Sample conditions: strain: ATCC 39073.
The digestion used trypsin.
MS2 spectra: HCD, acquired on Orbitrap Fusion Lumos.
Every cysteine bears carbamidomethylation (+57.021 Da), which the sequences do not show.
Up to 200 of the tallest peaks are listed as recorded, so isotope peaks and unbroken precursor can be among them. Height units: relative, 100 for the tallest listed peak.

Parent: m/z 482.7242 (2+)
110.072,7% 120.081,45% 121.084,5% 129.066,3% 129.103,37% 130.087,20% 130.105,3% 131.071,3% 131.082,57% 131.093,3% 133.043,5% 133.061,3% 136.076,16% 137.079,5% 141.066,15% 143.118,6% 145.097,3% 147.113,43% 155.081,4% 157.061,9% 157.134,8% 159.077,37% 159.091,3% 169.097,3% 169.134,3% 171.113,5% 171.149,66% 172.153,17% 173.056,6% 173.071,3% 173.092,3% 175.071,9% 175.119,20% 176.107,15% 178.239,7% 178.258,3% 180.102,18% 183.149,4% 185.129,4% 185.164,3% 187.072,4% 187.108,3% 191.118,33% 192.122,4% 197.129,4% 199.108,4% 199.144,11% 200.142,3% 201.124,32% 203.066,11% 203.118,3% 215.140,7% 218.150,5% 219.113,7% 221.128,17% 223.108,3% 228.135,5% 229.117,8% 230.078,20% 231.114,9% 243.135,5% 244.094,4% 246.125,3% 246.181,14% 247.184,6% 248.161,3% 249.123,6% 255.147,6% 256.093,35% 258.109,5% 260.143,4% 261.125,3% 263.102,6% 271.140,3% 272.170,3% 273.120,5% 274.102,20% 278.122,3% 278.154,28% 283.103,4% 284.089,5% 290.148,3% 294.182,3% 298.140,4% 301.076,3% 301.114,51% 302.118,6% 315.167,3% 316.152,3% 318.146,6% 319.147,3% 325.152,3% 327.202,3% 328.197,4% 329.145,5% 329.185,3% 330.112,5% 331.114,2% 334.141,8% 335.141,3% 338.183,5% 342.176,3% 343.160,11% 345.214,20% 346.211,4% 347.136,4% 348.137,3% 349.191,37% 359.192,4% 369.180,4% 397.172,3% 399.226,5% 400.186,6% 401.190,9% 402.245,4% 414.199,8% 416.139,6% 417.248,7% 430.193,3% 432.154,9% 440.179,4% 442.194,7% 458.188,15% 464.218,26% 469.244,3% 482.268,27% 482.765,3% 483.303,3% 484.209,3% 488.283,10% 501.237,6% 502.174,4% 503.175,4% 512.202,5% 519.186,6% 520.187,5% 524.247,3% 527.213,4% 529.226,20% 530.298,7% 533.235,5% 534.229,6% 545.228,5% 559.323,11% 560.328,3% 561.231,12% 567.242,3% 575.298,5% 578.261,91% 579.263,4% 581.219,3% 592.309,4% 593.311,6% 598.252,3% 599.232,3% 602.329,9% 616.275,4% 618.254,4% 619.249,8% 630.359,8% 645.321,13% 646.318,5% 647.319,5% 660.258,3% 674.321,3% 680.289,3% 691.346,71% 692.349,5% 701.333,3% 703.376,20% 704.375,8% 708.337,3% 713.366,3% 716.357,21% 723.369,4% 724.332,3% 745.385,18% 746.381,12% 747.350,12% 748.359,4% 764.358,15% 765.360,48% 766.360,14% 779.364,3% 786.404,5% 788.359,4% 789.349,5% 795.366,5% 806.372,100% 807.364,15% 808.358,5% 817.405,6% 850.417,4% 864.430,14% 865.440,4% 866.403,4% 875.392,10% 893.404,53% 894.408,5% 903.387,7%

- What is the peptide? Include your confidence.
  ASDINDAMK 0.99

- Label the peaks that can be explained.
  129.103 = y1-H2O, 130.087 = y1-NH3, 130.105 = y1-H2O isotope, 131.082 = a2, 141.066 = b2-H2O, 147.113 = y1, 159.077 = b2, 175.071 = internal SD-CO, 187.072 = internal DA, 201.124 = internal DI-CO, 203.066 = internal SD, 228.135 = internal IN, 229.117 = internal DI, 230.078 = internal ND, 256.093 = b3-H2O, 260.143 = y2-H2O, 261.125 = y2-NH3, 274.102 = b3, 278.154 = y2, 298.140 = internal SDI-H2O, 301.114 = internal NDA, 302.118 = internal NDA isotope, 316.152 = internal SDI, 343.160 = internal DIN, 349.191 = y3, 369.180 = b4-H2O, 414.199 = internal INDA, 430.193 = internal SDIN, 432.154 = internal NDAM, 458.188 = internal DIND, 464.218 = y4, 561.231 = y5-NH3, 578.261 = y5, 579.263 = y5 isotope, 598.252 = b6-H2O, 599.232 = b6-NH3, 674.321 = y6-NH3, 691.346 = y6, 692.349 = y6 isotope, 788.359 = y7-H2O, 789.349 = y7-NH3, 806.372 = y7, 875.392 = y8-H2O, 893.404 = y8, 894.408 = y8 isotope
Probable co-eluting peptide: VAAAEADYR (2+, m/z 483.24): 171.113 = b2, 175.119 = y1, 338.183 = y2, 524.247 = y4, 724.332 = y6, 795.366 = y7, 866.403 = y8